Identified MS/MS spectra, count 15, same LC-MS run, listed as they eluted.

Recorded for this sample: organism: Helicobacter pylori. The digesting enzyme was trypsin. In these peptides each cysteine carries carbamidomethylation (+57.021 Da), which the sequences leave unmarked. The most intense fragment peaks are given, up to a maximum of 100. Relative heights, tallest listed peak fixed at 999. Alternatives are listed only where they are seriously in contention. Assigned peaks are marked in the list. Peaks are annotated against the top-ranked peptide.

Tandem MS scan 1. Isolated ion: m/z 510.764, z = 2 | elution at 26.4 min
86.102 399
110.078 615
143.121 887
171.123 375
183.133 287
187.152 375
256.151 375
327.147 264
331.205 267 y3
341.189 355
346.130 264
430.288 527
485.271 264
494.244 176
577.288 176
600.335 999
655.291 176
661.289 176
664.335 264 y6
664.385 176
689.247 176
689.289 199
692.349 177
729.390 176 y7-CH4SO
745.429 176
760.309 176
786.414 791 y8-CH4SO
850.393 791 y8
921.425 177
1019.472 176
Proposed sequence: GLGESM[Oxidation]VVGR
ID confidence: fairly confident

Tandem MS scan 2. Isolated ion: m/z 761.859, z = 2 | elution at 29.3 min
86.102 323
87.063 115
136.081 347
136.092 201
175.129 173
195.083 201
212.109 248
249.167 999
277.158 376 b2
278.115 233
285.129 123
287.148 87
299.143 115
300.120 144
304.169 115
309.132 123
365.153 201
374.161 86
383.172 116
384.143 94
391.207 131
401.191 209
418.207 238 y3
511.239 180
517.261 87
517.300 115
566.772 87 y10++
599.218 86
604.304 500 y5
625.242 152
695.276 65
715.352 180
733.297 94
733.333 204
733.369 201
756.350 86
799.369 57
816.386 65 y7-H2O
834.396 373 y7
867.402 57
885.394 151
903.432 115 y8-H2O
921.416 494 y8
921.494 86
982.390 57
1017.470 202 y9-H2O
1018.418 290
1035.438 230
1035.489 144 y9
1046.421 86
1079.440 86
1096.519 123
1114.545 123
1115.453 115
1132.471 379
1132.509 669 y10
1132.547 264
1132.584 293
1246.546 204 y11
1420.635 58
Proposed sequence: IYNPNSTESVNER
ID confidence: confident

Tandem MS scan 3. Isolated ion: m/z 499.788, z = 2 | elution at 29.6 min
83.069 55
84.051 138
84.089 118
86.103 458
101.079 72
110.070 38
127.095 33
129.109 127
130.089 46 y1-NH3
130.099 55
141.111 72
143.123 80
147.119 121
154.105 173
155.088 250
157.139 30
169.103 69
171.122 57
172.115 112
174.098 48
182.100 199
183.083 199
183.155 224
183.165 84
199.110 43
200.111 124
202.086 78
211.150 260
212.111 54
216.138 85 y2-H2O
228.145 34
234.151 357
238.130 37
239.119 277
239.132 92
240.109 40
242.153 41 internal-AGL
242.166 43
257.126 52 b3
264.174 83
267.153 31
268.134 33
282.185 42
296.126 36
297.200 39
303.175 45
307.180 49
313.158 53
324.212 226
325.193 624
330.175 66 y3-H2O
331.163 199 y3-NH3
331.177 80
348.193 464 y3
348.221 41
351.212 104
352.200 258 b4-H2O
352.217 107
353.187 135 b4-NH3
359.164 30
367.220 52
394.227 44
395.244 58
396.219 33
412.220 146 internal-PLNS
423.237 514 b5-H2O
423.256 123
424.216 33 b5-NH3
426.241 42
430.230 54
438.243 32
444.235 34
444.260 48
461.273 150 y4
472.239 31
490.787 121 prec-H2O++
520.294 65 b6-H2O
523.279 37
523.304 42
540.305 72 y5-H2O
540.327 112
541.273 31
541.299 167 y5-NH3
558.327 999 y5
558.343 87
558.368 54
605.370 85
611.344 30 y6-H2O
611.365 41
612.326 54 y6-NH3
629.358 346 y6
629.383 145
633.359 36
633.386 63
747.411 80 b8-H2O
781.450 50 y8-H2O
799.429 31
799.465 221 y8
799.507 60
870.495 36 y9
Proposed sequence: QAGLAPLNSK
ID confidence: confident

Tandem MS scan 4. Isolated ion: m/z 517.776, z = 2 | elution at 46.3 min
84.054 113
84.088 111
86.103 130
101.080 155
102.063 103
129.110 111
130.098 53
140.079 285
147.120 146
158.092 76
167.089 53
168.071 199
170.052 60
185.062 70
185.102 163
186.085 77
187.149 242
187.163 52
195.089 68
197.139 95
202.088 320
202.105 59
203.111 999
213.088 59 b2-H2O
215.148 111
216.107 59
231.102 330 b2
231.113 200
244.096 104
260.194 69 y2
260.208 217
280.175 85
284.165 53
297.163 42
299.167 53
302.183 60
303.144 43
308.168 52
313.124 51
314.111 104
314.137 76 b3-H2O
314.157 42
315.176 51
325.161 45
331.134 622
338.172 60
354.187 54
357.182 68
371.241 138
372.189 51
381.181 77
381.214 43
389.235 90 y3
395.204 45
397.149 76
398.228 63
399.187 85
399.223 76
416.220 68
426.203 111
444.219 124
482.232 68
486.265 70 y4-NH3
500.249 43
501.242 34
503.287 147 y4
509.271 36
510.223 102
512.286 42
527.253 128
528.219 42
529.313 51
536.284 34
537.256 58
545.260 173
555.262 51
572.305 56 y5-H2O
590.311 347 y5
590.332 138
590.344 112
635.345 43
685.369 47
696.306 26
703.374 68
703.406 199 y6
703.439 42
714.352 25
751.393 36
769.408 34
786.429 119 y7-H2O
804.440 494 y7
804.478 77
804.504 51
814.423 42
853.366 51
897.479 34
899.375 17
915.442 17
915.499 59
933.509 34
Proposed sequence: TETLSNELK
ID confidence: confident

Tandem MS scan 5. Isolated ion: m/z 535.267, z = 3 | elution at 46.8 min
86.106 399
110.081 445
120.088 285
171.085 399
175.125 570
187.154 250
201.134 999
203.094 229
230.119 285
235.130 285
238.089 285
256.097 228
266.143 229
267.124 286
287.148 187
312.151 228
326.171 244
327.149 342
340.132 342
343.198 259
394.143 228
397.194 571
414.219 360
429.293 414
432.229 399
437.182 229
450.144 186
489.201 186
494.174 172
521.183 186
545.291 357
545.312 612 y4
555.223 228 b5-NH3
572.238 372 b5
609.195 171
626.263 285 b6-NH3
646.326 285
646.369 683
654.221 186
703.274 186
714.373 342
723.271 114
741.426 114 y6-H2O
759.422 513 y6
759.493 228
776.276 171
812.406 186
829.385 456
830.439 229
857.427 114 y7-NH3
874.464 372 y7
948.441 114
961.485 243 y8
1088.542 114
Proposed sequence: NTQNNASDLTIQER
ID confidence: fairly confident

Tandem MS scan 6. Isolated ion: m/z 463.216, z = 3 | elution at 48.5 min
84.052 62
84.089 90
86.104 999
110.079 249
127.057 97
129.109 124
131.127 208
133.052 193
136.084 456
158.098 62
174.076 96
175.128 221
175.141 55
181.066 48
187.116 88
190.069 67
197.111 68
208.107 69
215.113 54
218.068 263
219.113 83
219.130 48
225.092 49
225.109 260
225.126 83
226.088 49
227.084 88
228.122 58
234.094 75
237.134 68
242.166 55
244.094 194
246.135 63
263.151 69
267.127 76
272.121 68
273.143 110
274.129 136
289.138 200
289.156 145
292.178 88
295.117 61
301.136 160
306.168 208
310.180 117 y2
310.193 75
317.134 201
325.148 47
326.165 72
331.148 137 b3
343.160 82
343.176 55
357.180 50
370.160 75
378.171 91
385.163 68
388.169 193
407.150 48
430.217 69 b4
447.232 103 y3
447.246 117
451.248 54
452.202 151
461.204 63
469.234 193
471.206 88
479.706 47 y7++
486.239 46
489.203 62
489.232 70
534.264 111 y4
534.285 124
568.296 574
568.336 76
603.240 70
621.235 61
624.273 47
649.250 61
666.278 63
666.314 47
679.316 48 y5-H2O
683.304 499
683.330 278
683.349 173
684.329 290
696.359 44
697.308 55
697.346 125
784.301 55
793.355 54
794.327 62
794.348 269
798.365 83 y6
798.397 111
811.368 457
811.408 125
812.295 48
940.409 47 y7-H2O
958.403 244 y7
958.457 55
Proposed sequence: ICGVCTYSHYK
ID confidence: fairly confident

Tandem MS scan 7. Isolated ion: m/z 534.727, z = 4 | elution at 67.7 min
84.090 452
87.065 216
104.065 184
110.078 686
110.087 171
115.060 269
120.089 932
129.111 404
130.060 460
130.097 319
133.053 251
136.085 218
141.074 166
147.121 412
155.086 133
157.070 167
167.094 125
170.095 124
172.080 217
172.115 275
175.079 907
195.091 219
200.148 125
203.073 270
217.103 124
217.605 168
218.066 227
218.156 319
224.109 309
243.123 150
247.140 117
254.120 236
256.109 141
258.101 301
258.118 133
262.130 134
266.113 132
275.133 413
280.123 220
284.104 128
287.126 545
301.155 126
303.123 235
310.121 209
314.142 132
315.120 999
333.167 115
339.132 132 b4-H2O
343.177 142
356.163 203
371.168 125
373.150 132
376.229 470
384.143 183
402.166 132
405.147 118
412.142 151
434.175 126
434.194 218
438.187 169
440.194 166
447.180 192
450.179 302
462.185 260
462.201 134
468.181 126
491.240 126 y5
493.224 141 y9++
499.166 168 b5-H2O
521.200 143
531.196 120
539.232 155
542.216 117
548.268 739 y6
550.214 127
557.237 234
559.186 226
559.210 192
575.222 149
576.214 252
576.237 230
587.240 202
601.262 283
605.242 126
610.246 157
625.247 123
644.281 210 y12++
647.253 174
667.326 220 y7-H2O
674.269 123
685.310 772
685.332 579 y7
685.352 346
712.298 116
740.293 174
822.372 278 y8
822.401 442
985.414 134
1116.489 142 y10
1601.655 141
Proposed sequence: DSPGCFNAGNMYHHGDGATK
ID confidence: fairly confident

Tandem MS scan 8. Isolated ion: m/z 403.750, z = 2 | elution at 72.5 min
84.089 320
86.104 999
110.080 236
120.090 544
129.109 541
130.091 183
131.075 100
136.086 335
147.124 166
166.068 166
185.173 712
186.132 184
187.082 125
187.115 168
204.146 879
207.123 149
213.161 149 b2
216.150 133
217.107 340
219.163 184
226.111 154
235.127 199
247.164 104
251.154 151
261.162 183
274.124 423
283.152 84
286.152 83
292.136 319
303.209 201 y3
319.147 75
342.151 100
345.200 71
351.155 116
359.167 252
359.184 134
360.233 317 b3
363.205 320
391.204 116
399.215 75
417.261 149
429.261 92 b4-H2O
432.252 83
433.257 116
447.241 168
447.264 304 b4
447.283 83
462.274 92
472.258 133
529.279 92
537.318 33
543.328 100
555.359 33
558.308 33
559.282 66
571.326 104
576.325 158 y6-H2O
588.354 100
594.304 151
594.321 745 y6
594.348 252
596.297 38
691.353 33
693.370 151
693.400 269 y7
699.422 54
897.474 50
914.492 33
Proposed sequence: IVFSGVGK
ID confidence: fairly confident

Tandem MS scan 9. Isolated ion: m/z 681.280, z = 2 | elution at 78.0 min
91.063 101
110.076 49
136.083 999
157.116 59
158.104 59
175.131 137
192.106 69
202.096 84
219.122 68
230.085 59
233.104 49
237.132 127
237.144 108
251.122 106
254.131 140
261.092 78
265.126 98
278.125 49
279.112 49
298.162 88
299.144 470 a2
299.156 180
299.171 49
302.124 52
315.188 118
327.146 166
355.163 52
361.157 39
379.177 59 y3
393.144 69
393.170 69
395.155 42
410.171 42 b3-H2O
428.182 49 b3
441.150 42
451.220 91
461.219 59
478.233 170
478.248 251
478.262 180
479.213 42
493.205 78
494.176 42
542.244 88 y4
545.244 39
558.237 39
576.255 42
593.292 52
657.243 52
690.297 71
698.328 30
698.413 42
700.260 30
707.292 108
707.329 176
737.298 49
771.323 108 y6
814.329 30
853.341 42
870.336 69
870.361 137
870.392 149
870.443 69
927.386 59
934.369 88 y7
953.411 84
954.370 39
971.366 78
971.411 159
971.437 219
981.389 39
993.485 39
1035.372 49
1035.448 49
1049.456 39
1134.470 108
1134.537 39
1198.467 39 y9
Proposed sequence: YYTYNDYGM[Oxidation]R
ID confidence: fairly confident

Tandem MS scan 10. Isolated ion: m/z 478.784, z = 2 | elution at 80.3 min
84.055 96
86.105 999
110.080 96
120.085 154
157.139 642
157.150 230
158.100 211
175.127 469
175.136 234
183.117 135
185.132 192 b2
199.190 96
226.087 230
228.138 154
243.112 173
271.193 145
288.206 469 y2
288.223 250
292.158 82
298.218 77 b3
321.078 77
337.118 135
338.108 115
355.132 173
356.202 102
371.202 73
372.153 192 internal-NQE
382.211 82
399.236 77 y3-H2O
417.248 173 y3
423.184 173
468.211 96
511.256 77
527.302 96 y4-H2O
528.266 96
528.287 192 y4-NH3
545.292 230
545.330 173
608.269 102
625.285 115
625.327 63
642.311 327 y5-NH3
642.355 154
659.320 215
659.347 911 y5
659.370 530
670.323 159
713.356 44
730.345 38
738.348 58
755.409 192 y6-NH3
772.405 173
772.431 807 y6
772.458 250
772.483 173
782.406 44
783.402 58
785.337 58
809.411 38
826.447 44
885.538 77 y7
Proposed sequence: ALLNQELR
ID confidence: fairly confident

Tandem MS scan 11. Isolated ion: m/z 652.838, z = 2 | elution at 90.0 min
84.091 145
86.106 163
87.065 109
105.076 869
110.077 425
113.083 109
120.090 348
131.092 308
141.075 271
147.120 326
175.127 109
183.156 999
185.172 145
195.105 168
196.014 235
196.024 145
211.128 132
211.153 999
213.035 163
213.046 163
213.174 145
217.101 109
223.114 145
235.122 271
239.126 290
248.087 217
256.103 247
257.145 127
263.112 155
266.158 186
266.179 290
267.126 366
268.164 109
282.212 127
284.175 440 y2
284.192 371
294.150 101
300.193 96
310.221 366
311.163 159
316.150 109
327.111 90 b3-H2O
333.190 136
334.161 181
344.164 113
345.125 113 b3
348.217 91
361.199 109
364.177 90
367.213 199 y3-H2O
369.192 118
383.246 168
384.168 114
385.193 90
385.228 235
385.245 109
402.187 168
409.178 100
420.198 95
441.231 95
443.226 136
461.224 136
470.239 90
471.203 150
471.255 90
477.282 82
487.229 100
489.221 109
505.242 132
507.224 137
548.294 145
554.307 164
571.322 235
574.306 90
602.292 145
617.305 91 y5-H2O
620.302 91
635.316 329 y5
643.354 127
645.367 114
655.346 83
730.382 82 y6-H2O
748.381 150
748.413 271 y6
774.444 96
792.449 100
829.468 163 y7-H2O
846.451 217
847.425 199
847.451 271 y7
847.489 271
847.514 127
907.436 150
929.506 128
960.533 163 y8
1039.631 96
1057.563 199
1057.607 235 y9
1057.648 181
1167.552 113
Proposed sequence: SCPIVLSYTHK
ID confidence: fairly confident

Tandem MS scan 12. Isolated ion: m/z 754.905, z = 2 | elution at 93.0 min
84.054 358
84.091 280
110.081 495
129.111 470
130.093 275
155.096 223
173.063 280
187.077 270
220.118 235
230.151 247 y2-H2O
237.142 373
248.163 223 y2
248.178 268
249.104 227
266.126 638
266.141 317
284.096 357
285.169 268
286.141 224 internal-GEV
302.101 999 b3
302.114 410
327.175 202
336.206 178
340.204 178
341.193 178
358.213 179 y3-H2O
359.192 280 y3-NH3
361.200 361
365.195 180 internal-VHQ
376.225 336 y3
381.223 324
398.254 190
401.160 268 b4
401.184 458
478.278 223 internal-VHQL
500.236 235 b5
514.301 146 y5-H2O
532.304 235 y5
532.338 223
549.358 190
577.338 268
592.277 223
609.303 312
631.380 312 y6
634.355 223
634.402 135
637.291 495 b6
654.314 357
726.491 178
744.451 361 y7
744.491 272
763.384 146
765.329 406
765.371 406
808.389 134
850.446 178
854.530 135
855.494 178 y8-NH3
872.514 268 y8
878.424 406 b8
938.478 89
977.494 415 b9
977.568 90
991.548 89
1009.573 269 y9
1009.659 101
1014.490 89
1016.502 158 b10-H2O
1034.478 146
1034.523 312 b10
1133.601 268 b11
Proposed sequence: DGEVVHQLVGVQTK
ID confidence: confident

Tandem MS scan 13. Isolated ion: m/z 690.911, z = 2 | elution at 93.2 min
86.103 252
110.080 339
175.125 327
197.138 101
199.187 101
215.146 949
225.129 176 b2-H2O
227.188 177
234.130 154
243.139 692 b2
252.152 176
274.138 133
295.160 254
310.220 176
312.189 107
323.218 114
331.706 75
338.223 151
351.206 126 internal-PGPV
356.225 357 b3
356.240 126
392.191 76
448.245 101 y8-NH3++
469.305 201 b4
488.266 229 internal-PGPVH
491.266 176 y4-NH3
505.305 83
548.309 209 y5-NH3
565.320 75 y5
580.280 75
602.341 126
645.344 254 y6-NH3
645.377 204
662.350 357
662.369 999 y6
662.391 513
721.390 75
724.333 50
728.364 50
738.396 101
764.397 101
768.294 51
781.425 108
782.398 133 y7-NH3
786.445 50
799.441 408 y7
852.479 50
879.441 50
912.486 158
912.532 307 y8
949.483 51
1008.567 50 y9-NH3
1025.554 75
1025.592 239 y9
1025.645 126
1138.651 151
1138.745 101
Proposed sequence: EIIILHPGPVHR
ID confidence: confident

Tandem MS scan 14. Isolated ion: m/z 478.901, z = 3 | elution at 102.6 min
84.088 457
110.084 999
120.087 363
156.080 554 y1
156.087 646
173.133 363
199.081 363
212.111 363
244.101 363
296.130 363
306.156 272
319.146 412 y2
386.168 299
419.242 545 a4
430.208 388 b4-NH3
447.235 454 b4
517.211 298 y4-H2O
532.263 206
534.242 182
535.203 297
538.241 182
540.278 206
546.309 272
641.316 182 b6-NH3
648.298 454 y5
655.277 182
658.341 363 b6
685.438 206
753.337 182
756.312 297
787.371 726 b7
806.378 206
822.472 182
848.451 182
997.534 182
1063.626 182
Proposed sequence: KGNFPNELESYH
ID confidence: fairly confident

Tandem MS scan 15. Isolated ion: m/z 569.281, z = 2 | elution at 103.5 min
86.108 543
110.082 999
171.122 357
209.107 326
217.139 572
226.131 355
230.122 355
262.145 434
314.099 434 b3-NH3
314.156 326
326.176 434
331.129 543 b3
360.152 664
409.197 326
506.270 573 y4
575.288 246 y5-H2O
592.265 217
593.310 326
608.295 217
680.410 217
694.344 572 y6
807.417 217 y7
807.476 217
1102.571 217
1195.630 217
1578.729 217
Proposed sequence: TNDLTSPFDK
ID confidence: fairly confident